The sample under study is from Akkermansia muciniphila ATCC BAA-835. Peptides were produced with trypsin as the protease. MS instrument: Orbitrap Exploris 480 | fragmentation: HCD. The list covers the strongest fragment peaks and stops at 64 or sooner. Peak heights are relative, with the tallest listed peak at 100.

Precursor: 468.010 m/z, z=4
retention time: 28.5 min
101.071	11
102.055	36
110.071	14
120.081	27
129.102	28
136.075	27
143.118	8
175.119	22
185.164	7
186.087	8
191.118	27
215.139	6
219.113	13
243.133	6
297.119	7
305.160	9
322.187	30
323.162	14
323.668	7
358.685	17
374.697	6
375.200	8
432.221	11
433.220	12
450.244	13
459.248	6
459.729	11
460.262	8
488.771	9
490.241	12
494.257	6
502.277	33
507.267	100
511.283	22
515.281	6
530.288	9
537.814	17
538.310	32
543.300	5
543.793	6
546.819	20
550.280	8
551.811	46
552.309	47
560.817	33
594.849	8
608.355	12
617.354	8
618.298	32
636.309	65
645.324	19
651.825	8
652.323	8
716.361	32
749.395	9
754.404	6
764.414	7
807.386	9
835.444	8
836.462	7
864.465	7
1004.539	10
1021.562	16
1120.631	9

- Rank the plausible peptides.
  QKLRFQYGVLEGQFR (firm, 99%)

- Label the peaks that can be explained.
  507.267 y(4) | 636.309 y(5) | 552.309 b(9)-NH3(2+) | 551.811 b(9)-H2O(2+) | 102.055 imm E | 502.277 b(8)-H2O(2+) | 560.817 b(9)(2+) | 618.298 y(5)-H2O | 322.187 y(2) | 120.081 b(2)-H2O(2+) | 136.075 imm Y | 511.283 b(8)(2+) | 175.119 y(1) | 1021.562 b(8) | 450.244 y(3) | 490.241 y(4)-NH3 | 608.355 b(10)-H2O(2+) | 433.220 y(3)-NH3 | 101.071 a(1) | 1004.539 b(8)-NH3 | 749.395 y(6) | 1120.631 b(9) | 305.160 y(2)-NH3 | 186.087 internal-GQ | 375.200 y(6)(2+) | 617.354 b(10)(2+) | 243.133 internal-LE | 215.139 internal-LE-CO

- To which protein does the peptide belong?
  Small ribosomal subunit protein uS4 (rpsD, B2UNG3), residues 56 to 70.

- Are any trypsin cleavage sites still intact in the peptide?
  2 missed: after K2 and R4.